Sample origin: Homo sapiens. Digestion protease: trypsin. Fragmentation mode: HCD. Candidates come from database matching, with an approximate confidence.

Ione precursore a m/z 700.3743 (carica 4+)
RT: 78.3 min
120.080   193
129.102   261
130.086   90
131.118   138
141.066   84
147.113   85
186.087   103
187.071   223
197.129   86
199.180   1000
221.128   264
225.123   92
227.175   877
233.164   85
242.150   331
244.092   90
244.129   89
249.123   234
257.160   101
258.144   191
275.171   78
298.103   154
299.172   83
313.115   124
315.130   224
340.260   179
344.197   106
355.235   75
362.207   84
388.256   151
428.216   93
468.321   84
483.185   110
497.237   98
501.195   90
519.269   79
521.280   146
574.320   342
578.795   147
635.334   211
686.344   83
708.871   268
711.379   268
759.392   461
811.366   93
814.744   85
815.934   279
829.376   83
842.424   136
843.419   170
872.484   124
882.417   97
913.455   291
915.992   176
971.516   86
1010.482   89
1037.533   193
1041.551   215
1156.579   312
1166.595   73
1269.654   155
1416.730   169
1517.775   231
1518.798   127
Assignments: 147.11 y1 +K, 275.17 y2 +Q, 388.26 y3 +L, 574.32 y5 +GE, 711.38 y6 +H, 842.42 y7 +M, 913.46 y8 +A, 1041.55 y9 +K, 521.28 y9²⁺, 1156.58 y10 +D, 578.80 y10²⁺, 1269.65 y11 +I, 635.33 y11²⁺, 1416.73 y12 +F, 708.87 y12²⁺, 1517.78 y13 +T, 759.39 y13²⁺, 815.93 y14²⁺ +L, 872.48 y15²⁺ +L, 915.99 y16²⁺ +S, 1037.53 y18²⁺ +DQ, 227.18 b2 +LL, 340.26 b3 +L, 468.32 b4 +Q, 129.10 y1-H2O, 130.09 y1-NH3, 257.16 y2-H2O, 258.14 y2-NH3, 971.52 y17-NH3²⁺, 199.18 a2, 186.09 int. QG, 187.07 int. GE, 221.13 int. TF-CO, 242.15 int. LQ, 244.09 int. DQ, 244.13 int. DK, 249.12 int. TF, 299.17 int. LQG, 315.13 int. QGE, 344.20 int. LTF-H2O, 355.24 int. LLQ, 362.21 int. LTF, 428.22 int. LQGE, 120.08 imm(F)
Peptide: LLLQGEADQSLLTFIDKAMHGELQK
Confidence: secure, 99%
Modified residues: none; Formula: C124H204N32O39S; From protein: DNA-dependent protein kinase catalytic subunit (PRKDC, P78527); Protein positions: 3051-3075; Taxon: Homo sapiens; Neutral mass: 2797.468 Da